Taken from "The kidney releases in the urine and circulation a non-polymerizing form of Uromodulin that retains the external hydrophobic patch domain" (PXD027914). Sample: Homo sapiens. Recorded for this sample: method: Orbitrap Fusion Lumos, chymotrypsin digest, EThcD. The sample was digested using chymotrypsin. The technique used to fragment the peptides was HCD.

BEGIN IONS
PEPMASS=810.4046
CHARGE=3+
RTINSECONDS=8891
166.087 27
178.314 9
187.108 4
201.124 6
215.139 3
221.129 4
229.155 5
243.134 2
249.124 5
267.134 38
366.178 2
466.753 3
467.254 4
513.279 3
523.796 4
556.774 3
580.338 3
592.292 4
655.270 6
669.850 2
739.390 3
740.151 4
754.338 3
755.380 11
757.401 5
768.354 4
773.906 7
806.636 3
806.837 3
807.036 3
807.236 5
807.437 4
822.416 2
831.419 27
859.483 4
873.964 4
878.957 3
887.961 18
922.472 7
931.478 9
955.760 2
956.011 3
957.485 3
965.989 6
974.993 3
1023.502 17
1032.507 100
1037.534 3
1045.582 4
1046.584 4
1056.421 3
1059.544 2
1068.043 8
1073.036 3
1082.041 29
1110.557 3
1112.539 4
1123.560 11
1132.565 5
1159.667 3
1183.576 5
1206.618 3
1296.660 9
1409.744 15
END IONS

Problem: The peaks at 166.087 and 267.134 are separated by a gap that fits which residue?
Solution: The spacing of 101.047 matches threonine (T), whose residue mass is 101.048.

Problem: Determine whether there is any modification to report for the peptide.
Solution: Yes. Reportable: deamidation on N18.

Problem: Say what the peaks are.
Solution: 1032.507 (b18++); 267.134 (y2); 1082.041 (b19++); 831.419 (b14++); 166.087 (y1); 887.961 (b15++); 1023.502 (b18-H2O++); 1409.744 (b12); 1123.560 (b20-H2O++); 1296.660 (b11); 931.478 (b16++); 773.906 (b13++); 922.472 (b16-H2O++); 201.124 (int. IS); 965.989 (b17-H2O++); 757.401 (b6); 1183.576 (b10); 249.124 (y2-H2O); 1132.565 (b20++); 592.292 (b10++); 1112.539 (b9); 878.957 (b15-H2O++); 1073.036 (b19-H2O++); 739.390 (b6-H2O); 974.993 (b17++); 513.279 (b4); 556.774 (b9++); 215.139 (a2); 243.134 (b2); 822.416 (b14-H2O++); 366.178 (int. LHD)

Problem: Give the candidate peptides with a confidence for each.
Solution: {"ELNRPFPEEAILHDISSN[+0.9840]VTF": "99%"}

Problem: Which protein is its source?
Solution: Transmembrane 7 superfamily member 3 (TM7SF3, Q9NS93), residues 44 to 64.